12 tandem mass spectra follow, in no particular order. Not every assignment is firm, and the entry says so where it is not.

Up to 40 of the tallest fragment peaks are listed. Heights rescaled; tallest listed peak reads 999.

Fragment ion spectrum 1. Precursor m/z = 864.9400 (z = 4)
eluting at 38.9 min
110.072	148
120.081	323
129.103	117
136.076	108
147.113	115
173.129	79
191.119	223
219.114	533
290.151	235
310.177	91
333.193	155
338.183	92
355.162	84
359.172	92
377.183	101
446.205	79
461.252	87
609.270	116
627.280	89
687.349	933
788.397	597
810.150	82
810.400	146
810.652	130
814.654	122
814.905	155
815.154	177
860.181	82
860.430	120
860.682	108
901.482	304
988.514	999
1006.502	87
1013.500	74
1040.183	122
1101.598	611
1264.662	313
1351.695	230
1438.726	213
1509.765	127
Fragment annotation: 147.113 y1 +K | 333.193 y2 +W | 461.252 y3 +Q | 687.349 y5 +PE | 788.397 y6 +T | 901.482 y7 +L | 988.514 y8 +S | 1101.598 y9 +L | 1264.662 y10 +Y | 1351.695 y11 +S | 1438.726 y12 +S | 1509.765 y13 +A | 129.103 y1-H2O | 860.430 p-H2O++++ | 860.682 p-NH3++++ | 355.162 internal-PEQ | 136.076 imm(Y)
Ranking:
- (+42.01)-KAGVETTTPSKQSNNKYAASSYLSLTPEQWK: 90%

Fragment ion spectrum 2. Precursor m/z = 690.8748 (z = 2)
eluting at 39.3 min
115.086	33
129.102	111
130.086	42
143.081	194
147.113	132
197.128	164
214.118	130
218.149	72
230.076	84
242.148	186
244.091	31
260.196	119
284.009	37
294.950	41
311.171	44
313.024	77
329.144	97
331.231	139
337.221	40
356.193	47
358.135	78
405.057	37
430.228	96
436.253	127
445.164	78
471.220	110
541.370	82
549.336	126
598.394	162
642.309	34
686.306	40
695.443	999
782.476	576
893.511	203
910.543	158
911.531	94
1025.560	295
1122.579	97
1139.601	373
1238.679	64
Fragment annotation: 147.113 y1 +K | 260.196 y2 +L | 331.231 y3 +A | 541.370 y5 +PL | 598.394 y6 +G | 695.443 y7 +P | 782.476 y8 +S | 910.543 y9 +Q | 1025.560 y10 +D | 1139.601 y11 +N | 1238.679 y12 +V | 143.081 b2 +AA | 242.148 b3 +V | 356.193 b4 +N | 471.220 b5 +D | 686.306 b7 +QS | 129.102 y1-H2O | 130.086 y1-NH3 | 893.511 y9-NH3 | 1122.579 y11-NH3 | 115.086 a2 | 214.118 internal-VN | 230.076 internal-ND | 244.091 internal-DQ | 329.144 internal-VND | 358.135 internal-NDQ | 436.253 internal-PGPLA | 445.164 internal-NDQS | 549.336 internal-PGPLAL
Ranking:
- AAVNDQSPGPLALK: 99%

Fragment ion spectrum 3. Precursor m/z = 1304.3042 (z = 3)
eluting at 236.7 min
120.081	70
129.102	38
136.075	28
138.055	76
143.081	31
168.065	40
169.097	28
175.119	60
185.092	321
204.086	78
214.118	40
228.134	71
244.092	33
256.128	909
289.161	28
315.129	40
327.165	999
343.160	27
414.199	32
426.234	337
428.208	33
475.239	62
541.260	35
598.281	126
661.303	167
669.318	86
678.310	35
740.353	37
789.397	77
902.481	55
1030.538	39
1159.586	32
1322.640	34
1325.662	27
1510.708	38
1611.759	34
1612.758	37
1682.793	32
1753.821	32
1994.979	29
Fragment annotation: 175.119 y1 +R | 289.161 y2 +N | 475.239 y3 +W | 661.303 y5 +GE | 789.397 y6 +K | 902.481 y7 +L | 1030.538 y8 +Q | 1159.586 y9 +E | 1322.640 y10 +Y | 1510.708 y12 +GM | 1611.759 y13 +T | 1682.793 y14 +A | 1753.821 y15 +A | 1994.979 y17 +LQ | 1612.758 y32-H2O++ | 214.118 internal-AAA | 228.134 internal-GAV | 120.081 imm(F) | 136.075 imm(Y)
Ranking:
- (+43.01)-AAAAVNGAAGFSSSGPAATSGAVLQAATGMYEQLKGEWNR: 90%

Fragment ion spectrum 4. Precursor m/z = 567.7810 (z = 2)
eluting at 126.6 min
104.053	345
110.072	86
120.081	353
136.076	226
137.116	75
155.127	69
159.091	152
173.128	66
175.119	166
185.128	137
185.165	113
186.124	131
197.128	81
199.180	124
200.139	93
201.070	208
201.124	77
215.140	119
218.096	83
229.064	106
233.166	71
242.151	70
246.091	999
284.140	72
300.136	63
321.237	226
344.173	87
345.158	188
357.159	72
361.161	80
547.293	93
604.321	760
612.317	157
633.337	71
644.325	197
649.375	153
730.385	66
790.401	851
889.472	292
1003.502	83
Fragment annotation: 175.119 y1 +R | 547.293 y4 +SVW | 604.321 y5 +G | 790.401 y6 +W | 889.472 y7 +V | 1003.502 y8 +N | 246.091 b2 +MN | 345.158 b3 +V | 344.173 y2-NH3 | 229.064 b2-NH3 | 218.096 a2 | 104.053 imm(M) | 159.091 imm(W)
Ranking:
- MNVWGSVWR: 99%

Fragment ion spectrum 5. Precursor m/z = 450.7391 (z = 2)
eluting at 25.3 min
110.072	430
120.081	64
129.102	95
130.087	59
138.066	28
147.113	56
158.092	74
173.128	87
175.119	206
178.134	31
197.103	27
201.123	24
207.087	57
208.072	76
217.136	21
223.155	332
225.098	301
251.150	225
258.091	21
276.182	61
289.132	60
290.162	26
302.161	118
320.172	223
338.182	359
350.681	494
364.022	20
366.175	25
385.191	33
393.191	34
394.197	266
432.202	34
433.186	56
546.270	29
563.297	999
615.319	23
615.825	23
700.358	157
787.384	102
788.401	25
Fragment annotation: 175.119 y1 +R | 393.191 y3 +SM | 563.297 y5 +IG | 700.358 y6 +H | 350.681 y6++ | 787.384 y7 +S | 394.197 y7++ | 201.123 b2 +IS | 338.182 b3 +H | 158.092 y1-NH3 | 289.132 y2-NH3 | 432.202 y4-H2O | 433.186 y4-NH3 | 546.270 y5-NH3 | 385.191 y7-H2O++ | 320.172 b3-H2O | 173.128 a2 | 197.103 internal-SH-CO | 207.087 internal-SH-H2O | 223.155 internal-HI-CO | 225.098 internal-SH | 251.150 internal-HI | 110.072 imm(H)
Ranking:
- ISHIGSMR: 99%

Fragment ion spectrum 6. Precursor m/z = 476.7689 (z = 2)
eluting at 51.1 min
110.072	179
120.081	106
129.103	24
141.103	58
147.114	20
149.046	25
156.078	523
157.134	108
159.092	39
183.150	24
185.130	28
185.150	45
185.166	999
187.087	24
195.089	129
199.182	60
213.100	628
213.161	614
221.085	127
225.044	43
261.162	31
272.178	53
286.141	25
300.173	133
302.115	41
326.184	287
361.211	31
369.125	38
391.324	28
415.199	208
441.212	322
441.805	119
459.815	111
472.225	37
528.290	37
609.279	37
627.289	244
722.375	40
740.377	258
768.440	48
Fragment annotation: 156.078 y1 +H | 213.100 y2 +G | 326.184 y3 +I | 441.212 y4 +D | 627.289 y5 +W | 740.377 y6 +L | 213.161 b2 +VL | 195.089 y2-H2O | 609.279 y5-H2O | 185.166 a2 | 272.178 internal-LW-CO | 286.141 internal-DIG | 300.173 internal-LW | 302.115 internal-WD | 415.199 internal-LWD | 472.225 internal-WDIG | 110.072 imm(H) | 159.092 imm(W)
Ranking:
- VLLWDIGH: 99%

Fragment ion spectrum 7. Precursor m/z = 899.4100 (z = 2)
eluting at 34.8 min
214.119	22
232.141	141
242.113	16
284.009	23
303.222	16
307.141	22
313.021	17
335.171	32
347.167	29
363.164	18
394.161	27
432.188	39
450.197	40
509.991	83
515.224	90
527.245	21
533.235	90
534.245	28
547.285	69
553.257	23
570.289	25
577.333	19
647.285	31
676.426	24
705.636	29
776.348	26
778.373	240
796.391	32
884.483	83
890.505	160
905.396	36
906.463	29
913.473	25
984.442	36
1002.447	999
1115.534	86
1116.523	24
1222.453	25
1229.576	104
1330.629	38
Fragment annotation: 232.141 y2 +GR | 347.167 y3 +D | 547.285 y5 +TV | 776.348 y7 +ND | 905.396 y8 +E | 1002.447 y9 +P | 1115.534 y10 +I | 1229.576 y11 +N | 1330.629 y12 +T | 796.391 b8 | 984.442 y9-H2O | 363.164 b4-H2O | 450.197 b5-H2O | 778.373 b8-H2O | 242.113 internal-GPS
Ranking:
- EPGPSTNIPENDTVDGR: 90%

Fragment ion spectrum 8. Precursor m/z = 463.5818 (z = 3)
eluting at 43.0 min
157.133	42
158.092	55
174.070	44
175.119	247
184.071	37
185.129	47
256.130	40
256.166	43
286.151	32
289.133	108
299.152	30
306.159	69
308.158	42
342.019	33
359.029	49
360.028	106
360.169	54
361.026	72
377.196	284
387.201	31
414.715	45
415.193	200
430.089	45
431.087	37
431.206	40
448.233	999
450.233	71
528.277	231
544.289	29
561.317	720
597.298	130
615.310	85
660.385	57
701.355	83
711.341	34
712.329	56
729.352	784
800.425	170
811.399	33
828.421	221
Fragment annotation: 175.119 y1 +R | 306.159 y2 +M | 377.196 y3 +A | 448.233 y4 +A | 561.317 y5 +L | 660.385 y6 +V | 286.151 b2 +RE | 415.193 b3 +E | 528.277 b4 +L | 615.310 b5 +S | 308.158 b5++ | 729.352 b6 +N | 828.421 b7 +V | 414.715 b7++ | 158.092 y1-NH3 | 289.133 y2-NH3 | 360.169 y3-NH3 | 431.206 y4-NH3 | 544.289 y5-NH3 | 256.130 b4-NH3++ | 597.298 b5-H2O | 299.152 b5-H2O++ | 711.341 b6-H2O | 712.329 b6-NH3 | 811.399 b7-NH3 | 387.201 a3 | 701.355 a6 | 800.425 a7 | 157.133 internal-LA-CO | 185.129 internal-LA | 256.166 internal-LAA
Ranking:
- REELSNVLAAMR: 90%

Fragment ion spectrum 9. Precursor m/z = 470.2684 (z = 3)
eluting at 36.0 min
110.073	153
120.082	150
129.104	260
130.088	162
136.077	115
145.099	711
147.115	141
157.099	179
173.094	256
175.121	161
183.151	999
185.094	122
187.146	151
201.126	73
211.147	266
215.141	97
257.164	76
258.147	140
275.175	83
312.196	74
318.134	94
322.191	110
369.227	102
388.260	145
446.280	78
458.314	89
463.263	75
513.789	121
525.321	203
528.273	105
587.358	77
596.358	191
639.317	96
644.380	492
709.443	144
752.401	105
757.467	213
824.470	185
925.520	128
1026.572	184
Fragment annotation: 147.115 y1 +K | 275.175 y2 +Q | 388.260 y3 +I | 525.321 y4 +H | 596.358 y5 +A | 709.443 y6 +L | 824.470 y7 +D | 925.520 y8 +T | 463.263 y8++ | 1026.572 y9 +T | 513.789 y9++ | 173.094 b2 +TA | 129.104 y1-H2O | 130.088 y1-NH3 | 257.164 y2-H2O | 258.147 y2-NH3 | 145.099 a2 | 183.151 internal-PI-CO | 187.146 internal-IT-CO | 211.147 internal-PI | 215.141 internal-IT | 312.196 internal-PIT | 318.134 internal-TTD | 322.191 internal-LAH | 528.273 internal-PITTD | 110.073 imm(H)
Ranking:
- TAPITTDLAHIQK: 99%

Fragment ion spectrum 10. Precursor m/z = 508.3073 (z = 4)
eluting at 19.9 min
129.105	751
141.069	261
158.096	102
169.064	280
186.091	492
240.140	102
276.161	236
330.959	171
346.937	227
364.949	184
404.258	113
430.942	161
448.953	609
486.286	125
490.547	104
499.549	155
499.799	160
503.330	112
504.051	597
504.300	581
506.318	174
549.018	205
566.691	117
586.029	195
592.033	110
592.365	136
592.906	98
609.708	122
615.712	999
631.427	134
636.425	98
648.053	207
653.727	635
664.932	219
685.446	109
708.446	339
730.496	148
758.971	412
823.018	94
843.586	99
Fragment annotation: 276.161 y2 +KE | 404.258 y3 +K | 503.330 y4 +V | 631.427 y5 +K | 730.496 y6 +V | 843.586 y7 +I | 664.932 y12++ | 708.446 y13++ +S | 758.971 y14++ +T | 506.318 y14+++ | 823.018 y15++ +K | 549.018 y15+++ | 186.091 b2 +AN | 169.064 b2-NH3 | 158.096 a2
Ranking:
- ANAKKTSGNSVKIVKVKKE at M+1: 85%
- anything else: 15%

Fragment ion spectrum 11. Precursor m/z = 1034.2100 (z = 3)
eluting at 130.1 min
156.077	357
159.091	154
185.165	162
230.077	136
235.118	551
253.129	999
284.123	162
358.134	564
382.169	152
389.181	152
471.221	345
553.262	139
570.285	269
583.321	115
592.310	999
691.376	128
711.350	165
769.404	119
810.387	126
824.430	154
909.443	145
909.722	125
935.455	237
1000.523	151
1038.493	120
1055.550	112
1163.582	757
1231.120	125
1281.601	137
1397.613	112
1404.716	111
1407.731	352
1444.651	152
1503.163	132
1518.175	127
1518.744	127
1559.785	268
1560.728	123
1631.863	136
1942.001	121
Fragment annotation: 156.077 y1 +H | 253.129 y2 +P | 382.169 y3 +E | 592.310 y5 +PI | 691.376 y6 +V | 1404.716 y12 | 1631.863 y14 +NL | 1942.001 y17 +PNV | 230.077 b2 +NN(+0.98) | 358.134 b3 +Q | 471.221 b4 +L | 570.285 b5 +V | 235.118 y2-H2O | 1055.550 y19-NH3++ | 553.262 b5-NH3
Ranking:
- NN(+0.98)QLVAGYLQGPNVNLEEKIDVVPIEPH: 60%
- N(+0.98)NQLVAGYLQGPNVNLEEKIDVVPIEPH: 25%
- anything else: 15%

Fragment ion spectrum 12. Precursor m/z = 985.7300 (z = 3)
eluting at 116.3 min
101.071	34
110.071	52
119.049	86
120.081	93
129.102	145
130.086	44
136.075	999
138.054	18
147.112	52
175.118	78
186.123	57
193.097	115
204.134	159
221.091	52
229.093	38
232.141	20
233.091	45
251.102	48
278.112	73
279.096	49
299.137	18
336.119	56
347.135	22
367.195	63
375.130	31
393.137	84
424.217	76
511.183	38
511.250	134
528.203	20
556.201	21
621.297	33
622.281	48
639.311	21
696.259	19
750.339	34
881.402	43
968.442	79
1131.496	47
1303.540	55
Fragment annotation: 147.112 y1 +K | 204.134 y2 +G | 367.195 y3 +Y | 424.217 y4 +G | 511.250 y5 +S | 639.311 y6 +Q | 881.402 y8 +NQ | 968.442 y9 +S | 1131.496 y10 +Y | 1303.540 y12 +GD | 278.112 b3 +GGY | 393.137 b4 +D | 556.201 b5 +Y | 129.102 y1-H2O | 130.086 y1-NH3 | 186.123 y2-H2O | 621.297 y6-H2O | 622.281 y6-NH3 | 750.339 y7-NH3 | 375.130 b4-H2O | 696.259 b7-H2O | 528.203 a5 | 193.097 internal-GY-CO | 221.091 internal-GY | 229.093 internal-NN | 233.091 internal-YS-H2O | 251.102 internal-YS | 279.096 internal-YD | 336.119 internal-GYD | 101.071 imm(Q) | 136.075 imm(Y)
Ranking:
- GGYDYTGYNNYYGYGDYSNQQSGYGK at M+1: 35%
- GGYDYTGYNN(+0.98)YYGYGDYSNQQSGYGK: 30%
- GGYDYTGYN(+0.98)NYYGYGDYSNQQSGYGK: 25%

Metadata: Biological source: Homo sapiens. MS2 fragmentation method: HCD.